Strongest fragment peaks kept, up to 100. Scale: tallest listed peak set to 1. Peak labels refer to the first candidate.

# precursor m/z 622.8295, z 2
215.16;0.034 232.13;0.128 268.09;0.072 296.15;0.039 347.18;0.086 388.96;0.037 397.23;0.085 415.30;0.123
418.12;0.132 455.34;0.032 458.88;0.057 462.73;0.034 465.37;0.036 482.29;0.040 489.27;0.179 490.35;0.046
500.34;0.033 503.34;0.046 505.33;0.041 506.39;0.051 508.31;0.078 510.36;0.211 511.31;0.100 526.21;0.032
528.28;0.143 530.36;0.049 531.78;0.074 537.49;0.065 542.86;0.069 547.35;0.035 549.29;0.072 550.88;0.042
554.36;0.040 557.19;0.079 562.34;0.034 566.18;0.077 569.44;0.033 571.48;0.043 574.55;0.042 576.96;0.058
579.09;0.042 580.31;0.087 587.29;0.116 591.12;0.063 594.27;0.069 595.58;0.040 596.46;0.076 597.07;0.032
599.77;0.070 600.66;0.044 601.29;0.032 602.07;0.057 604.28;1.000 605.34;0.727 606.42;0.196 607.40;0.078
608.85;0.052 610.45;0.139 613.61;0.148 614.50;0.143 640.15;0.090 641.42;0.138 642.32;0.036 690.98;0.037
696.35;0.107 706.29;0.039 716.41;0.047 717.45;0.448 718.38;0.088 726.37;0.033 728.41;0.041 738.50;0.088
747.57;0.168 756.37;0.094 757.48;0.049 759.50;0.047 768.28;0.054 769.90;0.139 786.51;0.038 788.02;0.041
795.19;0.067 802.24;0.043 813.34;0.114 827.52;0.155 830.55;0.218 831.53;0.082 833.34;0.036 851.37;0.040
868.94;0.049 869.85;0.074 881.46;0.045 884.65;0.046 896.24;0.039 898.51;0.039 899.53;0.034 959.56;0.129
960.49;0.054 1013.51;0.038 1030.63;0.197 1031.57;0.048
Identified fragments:
- 232.13: y2
- 347.18: y3
- 418.12: y4
- 489.27: y5
- 604.28: y6
- 717.45: y7
- 830.55: y8
- 959.56: y9
- 1030.63: y10
- 415.30: b4
- 528.28: b5
- 641.42: b6
- 756.37: b7
- 827.52: b8
- 898.51: b9
- 587.29: y6-NH3
- 813.34: y8-NH3
- 397.23: b4-H2O
- 510.36: b5-H2O
- 738.50: b7-H2O
- 500.34: a5
- 490.35: y5 13C
- 642.32: b6 13C
- 718.38: y7 13C
- 757.48: b7 13C
- 831.53: y8 13C
- 960.49: y9 13C
- 1031.57: y10 13C
Putative peptide: LTAELLDAAN[Deamidated]GR
Confidence: 0.99
Elemental formula: C52H89N15O20 | Precursor mass error: +2.9 ppm | Intensity explained: 46% | Backbone bonds with an ion: 9 of 11 | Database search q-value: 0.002 | Measured neutral mass: 1243.644 Da

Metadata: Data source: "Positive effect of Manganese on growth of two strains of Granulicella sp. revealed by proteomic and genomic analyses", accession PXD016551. Sample organism: Granulicella sp. The sample: strain: WH15; genome: CP042596; material: cells (cytosolic protein extract); time: day 4 of growth; medium: PSYL5 medium. The proteins underwent trypsin digestion. MS2 spectra: CID, acquired on LTQ Orbitrap Velos. Fragment masses are of low resolution, good to about 0.5 m/z.